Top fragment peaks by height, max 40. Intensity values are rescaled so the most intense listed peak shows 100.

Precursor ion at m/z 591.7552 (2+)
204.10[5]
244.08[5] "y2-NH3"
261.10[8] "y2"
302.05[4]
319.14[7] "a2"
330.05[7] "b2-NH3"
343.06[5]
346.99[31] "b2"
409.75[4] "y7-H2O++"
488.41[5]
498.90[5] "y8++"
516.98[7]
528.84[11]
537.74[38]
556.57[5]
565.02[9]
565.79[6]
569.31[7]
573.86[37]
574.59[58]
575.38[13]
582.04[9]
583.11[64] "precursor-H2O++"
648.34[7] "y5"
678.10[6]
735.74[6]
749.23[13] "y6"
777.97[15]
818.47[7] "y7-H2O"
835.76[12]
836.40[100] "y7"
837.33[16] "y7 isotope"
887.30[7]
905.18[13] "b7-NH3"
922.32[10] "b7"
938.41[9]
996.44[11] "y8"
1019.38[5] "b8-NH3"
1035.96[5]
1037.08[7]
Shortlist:
- WC[+57.0215]STC[+57.0215]QVNK [almost certain, 99%]
PTMs: carbamidomethylation on C2 and carbamidomethylation on C5
Molecular formula: C48H75N15O16S2
Monoisotopic mass: 1181.4958 Da
Mass error: +0.1 ppm
Intensity explained: 52%
Cleavages seen: 5 of 8
Protein: Thiol:disulfide interchange protein-like protein (Amuc_0343, B2UMX6)
Residues: 692-700
Neutral mass: 1181.496 Da

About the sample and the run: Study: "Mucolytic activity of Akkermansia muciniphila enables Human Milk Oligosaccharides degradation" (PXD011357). The biological material was derived from Akkermansia muciniphila ATCC BAA-835. Sample details: strain: Muc T (ATCC BAA-835); material: cells; genotype: wild type; medium: basal medium with 0.5% purified mucin; time: 15 h. Protein digestion was performed with trypsin. Acquired on LTQ Orbitrap with CID. MS2 resolution: low (0.5 m/z tolerance).